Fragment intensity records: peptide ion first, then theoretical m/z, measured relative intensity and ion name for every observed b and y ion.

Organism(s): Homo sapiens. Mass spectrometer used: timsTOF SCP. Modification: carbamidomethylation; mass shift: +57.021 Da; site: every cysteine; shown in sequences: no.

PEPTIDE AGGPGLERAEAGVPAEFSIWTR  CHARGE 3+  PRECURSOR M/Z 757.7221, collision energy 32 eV
```text
(276.167,16) [y2]
(405.217,4) [b9++]
(462.246,28) [y3]
(469.738,4) [b10++]
(469.740,15) [y7++]
(505.257,8) [b11++]
(505.259,4) [y8++]
(533.767,93) [b12++]
(553.785,100) [y9++]
(575.330,11) [y4]
(582.288,12) [b7]
(583.302,48) [b13++]
(603.319,20) [y10++]
(631.828,14) [b14++]
(631.830,21) [y11++]
(662.362,20) [y5]
(667.347,24) [b15++]
(667.349,13) [y12++]
(731.868,19) [b16++]
(731.870,21) [y13++]
(738.389,16) [b8]
(805.402,23) [b17++]
(809.426,23) [b9]
(809.430,17) [y6]
(909.960,13) [y16++]
(938.469,20) [b10]
(938.473,13) [y7]
(966.502,19) [y17++]
(995.013,12) [y18++]
(1009.506,15) [b11]
(1009.510,17) [y8]
(1066.528,2) [b12]
(1106.563,17) [y9]
(1165.596,26) [b13]
(1333.686,17) [y12]
```

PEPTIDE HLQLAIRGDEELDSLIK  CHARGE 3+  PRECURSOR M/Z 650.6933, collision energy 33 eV
```text
(251.150,67) [b2]
(379.209,58) [b3]
(460.313,42) [y4]
(729.894,100) [y13++]
(745.884,68) [b13++]
(845.942,84) [b15++]
(850.465,57) [y15++]
(907.007,80) [y16++]
```

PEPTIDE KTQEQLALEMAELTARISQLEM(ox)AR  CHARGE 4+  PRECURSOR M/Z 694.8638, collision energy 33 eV
```text
(308.158,65) [b5++]
(400.219,72) [b7++]
(521.282,50) [b9++]
(522.234,13) [y4]
(615.310,19) [b5]
(646.343,64) [y11++]
(702.885,38) [y12++]
(728.394,61) [b6]
(767.406,65) [y13++]
(799.431,37) [b7]
(802.925,100) [y14++]
(868.445,55) [y15++]
(912.515,55) [b8]
(1291.679,5) [y11]
(1404.763,5) [y12]
```

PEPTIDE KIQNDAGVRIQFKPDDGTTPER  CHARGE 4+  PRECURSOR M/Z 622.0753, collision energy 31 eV
```text
(364.190,77) [b7++]
(370.245,66) [b3]
(401.214,64) [y3]
(494.223,80) [y9++]
(502.262,59) [y4]
(599.315,54) [b5]
(603.310,51) [y5]
(612.346,100) [b11++]
(660.331,76) [y6]
(685.881,89) [b12++]
(749.928,44) [b13++]
(752.376,51) [y13++]
(775.358,71) [y7]
(890.385,60) [y8]
(987.438,48) [y9]
(1001.503,82) [y18++]
(1058.525,62) [y19++]
```

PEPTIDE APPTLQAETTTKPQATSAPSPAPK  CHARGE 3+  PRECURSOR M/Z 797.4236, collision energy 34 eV
```text
(412.255,33) [y4]
(428.232,100) [y9++]
(480.282,45) [b5]
(576.306,84) [y12++]
(596.340,66) [y6]
(667.377,55) [y7]
(679.377,51) [b7]
(768.407,42) [b15++]
(791.925,68) [y16++]
(808.420,43) [b8]
(818.931,51) [b16++]
(855.457,41) [y9]
(891.965,71) [y18++]
(955.995,37) [y19++]
(990.008,58) [b20++]
(1012.537,53) [y20++]
(1111.563,36) [b11]
(1111.587,42) [y22++]
(1151.605,26) [y12]
```

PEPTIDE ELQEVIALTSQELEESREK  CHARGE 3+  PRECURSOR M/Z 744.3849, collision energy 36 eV
```text
(371.193,33) [b3]
(389.190,41) [y6++]
(500.235,22) [b4]
(519.289,37) [y4]
(599.304,9) [b5]
(648.331,29) [y5]
(724.865,38) [y12++]
(760.384,100) [y13++]
(777.374,17) [y6]
(816.926,45) [y14++]
(866.460,28) [y15++]
(930.981,27) [y16++]
(995.010,40) [y17++]
```

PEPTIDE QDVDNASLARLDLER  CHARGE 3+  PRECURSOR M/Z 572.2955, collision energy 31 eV
```text
(417.246,30) [y3]
(436.751,47) [y7++]
(532.273,58) [y4]
(536.809,49) [y9++]
(572.328,69) [y10++]
(629.349,100) [y11++]
(686.863,69) [y12++]
(736.397,35) [y13++]
(793.910,85) [y14++]
```

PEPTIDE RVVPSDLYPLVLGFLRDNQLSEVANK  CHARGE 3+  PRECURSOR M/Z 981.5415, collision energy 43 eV
```text
(261.156,91) [y2]
(332.193,66) [y3]
(355.245,100) [b3]
(431.261,41) [y4]
(560.304,45) [y5]
(654.357,15) [b6]
(767.441,64) [b7]
(930.504,26) [b8]
(1398.756,82) [b25++]
```

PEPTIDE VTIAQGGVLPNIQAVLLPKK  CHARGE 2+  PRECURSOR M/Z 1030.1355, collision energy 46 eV
```text
(314.207,100) [b3]
(372.261,94) [y3]
(385.245,84) [b4]
(485.345,70) [y4]
(513.303,68) [b5]
(570.325,37) [b6]
(598.429,74) [y5]
(627.346,81) [b7]
(697.497,45) [y6]
(726.414,100) [b8]
(768.534,81) [y7]
(839.499,44) [b9]
(896.593,7) [y8]
(1220.772,7) [y11]
(1546.968,41) [y15]
```

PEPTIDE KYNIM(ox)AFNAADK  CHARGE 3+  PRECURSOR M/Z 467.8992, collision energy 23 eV
```text
(333.166,71) [y6++]
(333.177,55) [y3]
(333.668,85) [b5++]
(404.214,57) [y4]
(406.208,49) [b3]
(442.203,72) [y8++]
(518.257,55) [y5]
(519.293,53) [b4]
(535.260,100) [b9++]
(665.325,90) [y6]
(666.328,63) [b5]
(736.362,58) [y7]
(737.365,36) [b6]
(884.433,55) [b7]
```

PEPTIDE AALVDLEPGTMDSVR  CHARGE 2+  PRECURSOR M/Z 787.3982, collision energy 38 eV
```text
(256.166,75) [b3]
(274.187,33) [y2]
(355.234,39) [b4]
(361.219,49) [y3]
(470.261,76) [b5]
(476.246,44) [y4]
(583.345,48) [b6]
(607.287,38) [y5]
(708.334,68) [y6]
(712.388,50) [b7]
(765.356,30) [y7]
(862.409,100) [y8]
(991.451,29) [y9]
(1104.535,49) [y10]
(1219.562,30) [y11]
(1431.715,23) [y13]
```

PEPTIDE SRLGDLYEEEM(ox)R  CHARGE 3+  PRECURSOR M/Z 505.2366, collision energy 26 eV
```text
(322.154,53) [y2]
(355.145,42) [y5++]
(403.214,51) [b7++]
(414.246,24) [b4]
(451.197,78) [y3]
(529.273,100) [b5]
(580.240,52) [y4]
(642.357,56) [b6]
(709.282,41) [y5]
(805.420,22) [b7]
(872.345,22) [y6]
(934.463,32) [b8]
```

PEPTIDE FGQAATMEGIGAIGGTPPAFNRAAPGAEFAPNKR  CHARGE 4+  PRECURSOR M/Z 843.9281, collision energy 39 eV
```text
(333.156,56) [b3]
(475.230,64) [b5]
(836.361,66) [b8]
(956.003,100) [y18++]
(1035.037,35) [y20++]
```

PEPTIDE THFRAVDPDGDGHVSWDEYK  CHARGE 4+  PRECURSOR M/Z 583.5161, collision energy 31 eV
```text
(239.114,73) [b2]
(271.645,59) [b4++]
(310.176,79) [y2]
(386.182,51) [b3]
(414.212,100) [b7++]
(439.219,87) [y3]
(462.738,95) [b8++]
(532.246,100) [y8++]
(554.246,55) [y4]
(560.757,73) [y9++]
(613.320,61) [b5]
(618.270,78) [y10++]
(634.786,93) [b12++]
(646.781,70) [y11++]
(703.316,80) [b13++]
(704.294,81) [y12++]
(712.389,50) [b6]
(740.325,56) [y5]
(752.821,97) [y13++]
(810.334,53) [y14++]
(827.357,55) [y6]
(827.416,79) [b7]
(859.868,73) [y15++]
(926.425,33) [y7]
(946.919,60) [b17++]
(973.437,24) [y17++]
(1039.496,33) [b9]
(1063.484,47) [y8]
(1268.565,58) [b12]
(1407.581,47) [y12]
```